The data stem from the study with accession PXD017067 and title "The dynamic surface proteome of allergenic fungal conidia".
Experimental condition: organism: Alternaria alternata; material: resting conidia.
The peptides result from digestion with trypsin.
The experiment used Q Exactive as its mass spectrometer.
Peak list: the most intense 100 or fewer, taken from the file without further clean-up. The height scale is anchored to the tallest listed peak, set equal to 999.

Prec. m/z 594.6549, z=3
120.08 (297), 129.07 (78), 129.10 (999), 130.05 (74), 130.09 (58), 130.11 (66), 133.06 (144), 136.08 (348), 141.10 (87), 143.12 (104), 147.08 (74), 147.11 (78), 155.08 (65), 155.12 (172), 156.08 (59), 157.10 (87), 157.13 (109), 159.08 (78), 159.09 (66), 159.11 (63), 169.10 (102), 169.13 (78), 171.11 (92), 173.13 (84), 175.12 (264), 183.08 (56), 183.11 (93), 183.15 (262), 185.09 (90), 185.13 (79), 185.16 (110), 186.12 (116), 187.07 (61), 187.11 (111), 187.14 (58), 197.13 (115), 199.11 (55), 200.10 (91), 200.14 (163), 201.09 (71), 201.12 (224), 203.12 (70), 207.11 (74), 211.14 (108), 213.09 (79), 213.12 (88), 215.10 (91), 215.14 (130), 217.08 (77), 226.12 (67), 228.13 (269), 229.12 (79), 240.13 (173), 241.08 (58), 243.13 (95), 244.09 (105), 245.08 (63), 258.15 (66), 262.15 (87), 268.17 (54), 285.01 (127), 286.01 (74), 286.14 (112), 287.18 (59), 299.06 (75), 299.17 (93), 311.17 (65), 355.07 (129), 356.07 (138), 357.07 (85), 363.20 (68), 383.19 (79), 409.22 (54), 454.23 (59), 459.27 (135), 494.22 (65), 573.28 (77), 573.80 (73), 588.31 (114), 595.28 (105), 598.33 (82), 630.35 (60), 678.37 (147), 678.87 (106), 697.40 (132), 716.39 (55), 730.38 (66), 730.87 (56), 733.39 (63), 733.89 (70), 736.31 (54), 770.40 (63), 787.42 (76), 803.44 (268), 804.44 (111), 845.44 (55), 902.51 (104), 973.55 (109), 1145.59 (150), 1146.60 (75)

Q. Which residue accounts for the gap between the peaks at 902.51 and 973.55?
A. The spacing comes out at 71.04. That corresponds to alanine (A), residue mass 71.04.

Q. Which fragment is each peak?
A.
y1	175.12
y4	459.27
y5	588.31
y7	803.44
y8	902.51
y9	973.55
y11	1145.59
y13(2+)	678.37
b3	228.13
b4	299.17
y14-18(2+)	733.39
y14-17(2+)	733.89
b5-18	409.22
a3	200.14
int. AVS-18	240.13
int. GDA	244.09
int. AVS	258.15
int. PLG	268.17
int. LGD	286.14
int. PLGD	383.19
int. PLGDA	454.23
y13(2+)+i	678.87
y7+i	804.44
y11+i	1146.60

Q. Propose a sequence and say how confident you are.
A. GGIAQPLGDAVSKEGINR, almost certain, 99%